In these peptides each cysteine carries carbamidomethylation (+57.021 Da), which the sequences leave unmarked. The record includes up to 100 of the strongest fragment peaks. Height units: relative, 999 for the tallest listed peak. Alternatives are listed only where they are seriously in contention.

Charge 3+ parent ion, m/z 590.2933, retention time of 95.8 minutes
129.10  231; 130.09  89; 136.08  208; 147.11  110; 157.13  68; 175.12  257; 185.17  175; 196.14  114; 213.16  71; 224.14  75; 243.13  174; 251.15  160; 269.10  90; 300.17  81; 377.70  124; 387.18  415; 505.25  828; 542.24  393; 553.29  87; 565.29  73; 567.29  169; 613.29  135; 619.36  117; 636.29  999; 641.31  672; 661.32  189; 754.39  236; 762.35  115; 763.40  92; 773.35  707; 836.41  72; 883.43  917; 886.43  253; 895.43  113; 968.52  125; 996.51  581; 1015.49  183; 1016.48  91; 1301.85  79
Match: no peptide assigned

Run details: Origin (species): Bacillus atrophaeus ATCC 9372. Proteins were digested with trypsin. Source instrument: Q Exactive HF.